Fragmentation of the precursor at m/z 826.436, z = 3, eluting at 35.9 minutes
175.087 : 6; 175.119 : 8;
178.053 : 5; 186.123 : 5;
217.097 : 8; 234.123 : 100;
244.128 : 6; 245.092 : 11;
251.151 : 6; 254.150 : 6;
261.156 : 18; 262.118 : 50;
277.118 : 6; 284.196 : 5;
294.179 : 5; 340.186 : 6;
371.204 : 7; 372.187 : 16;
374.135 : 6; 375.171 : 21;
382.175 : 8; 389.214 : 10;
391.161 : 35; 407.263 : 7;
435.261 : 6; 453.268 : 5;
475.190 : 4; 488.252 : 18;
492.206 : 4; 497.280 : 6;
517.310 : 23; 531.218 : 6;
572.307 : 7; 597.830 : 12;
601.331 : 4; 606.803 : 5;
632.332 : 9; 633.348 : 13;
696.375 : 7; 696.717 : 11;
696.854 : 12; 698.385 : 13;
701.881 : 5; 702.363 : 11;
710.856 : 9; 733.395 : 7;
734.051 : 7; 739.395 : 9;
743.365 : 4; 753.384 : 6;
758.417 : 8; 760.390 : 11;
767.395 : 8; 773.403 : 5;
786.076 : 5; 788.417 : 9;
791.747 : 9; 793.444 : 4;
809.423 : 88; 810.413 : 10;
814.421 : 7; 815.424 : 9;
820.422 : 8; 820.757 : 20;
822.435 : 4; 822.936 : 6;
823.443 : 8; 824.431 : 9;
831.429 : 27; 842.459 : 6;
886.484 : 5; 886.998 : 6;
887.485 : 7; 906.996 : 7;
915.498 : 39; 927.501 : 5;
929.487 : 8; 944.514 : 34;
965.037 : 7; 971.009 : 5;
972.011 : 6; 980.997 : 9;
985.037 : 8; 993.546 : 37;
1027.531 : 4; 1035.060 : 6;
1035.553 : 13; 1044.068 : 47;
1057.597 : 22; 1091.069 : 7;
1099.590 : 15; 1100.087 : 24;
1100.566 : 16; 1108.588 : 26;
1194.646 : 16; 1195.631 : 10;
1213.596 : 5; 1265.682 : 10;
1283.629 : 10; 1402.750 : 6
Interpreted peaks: int. GK = 186.123 | a2+ = 234.123 | y2-NH3+ = 244.128 | b2-NH3+ = 245.092 | int. LH = 251.151 | y2+ = 261.156 | b2+ = 262.118 | int. FE = 277.118 | y3-H2O+ = 371.204 | y3-NH3+ = 372.187 | b3-NH3+ = 374.135 | y3+ = 389.214 | b3+ = 391.161 | b4+ = 492.206 | y4+ = 517.310 | b5-H2O+ = 531.218 | y10++ = 597.830 | b11++ = 606.803 | y5+ = 632.332 | y11++ = 633.348 | y12++ = 701.881 | b13++ = 710.856 | y20+++ = 739.395 | y6-NH3+ = 743.365 | y13++ = 758.417 | y6+ = 760.390 | b14++ = 767.395 | y21+++ = 788.417 | b15-NH3++ = 815.424 | precursor-H2O+++ = 820.422 | precursor-NH3+++ = 820.757 | y14++ = 822.936 | y14++ isotope = 823.443 | y7+ = 831.429 | y15++ = 886.998 | y16-NH3++ = 906.996 | y16++ = 915.498 | y8-NH3+ = 927.501 | y8+ = 944.514 | y17++ = 965.037 | b18++ = 980.997 | y18-NH3++ = 985.037 | y18++ = 993.546 | y19-H2O++ = 1035.060 | y19-NH3++ = 1035.553 | y19++ = 1044.068 | y9+ = 1057.597 | y20-H2O++ = 1099.590 | y20-H2O++ isotope = 1100.087 | b20-NH3++ = 1100.566 | y20++ = 1108.588 | y10+ = 1194.646 | y11+ = 1265.682 | b12+ = 1283.629 | y12+ = 1402.750
Candidate sequences:
1. NFETGVGKELHAHLLAQDKQNK - high, 99%
Modifications: none; Formula: C108H173N33O34; Share of listed intensity explained: 67%; Bonds covered: 20 of 21; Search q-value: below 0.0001; Source protein: Carnitine O-palmitoyltransferase 2, mitochondrial (Cpt2, P18886); Organism: Rattus norvegicus; Neutral mass: 2476.286 Da; Order not fixed by the main ion series: N21-K22

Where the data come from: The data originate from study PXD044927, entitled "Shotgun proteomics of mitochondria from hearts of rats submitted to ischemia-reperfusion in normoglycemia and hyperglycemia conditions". The sample is from Rattus norvegicus. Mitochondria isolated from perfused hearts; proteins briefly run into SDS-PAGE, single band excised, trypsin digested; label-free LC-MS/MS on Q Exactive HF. Experimental condition: material: cardiac mitochondria; treatment: ex vivo ischemia-reperfusion; medium: hyperglycemic Krebs-Henseleit buffer. Enzymatic digestion was performed using trypsin. The mass spectrometer was Q Exactive HF.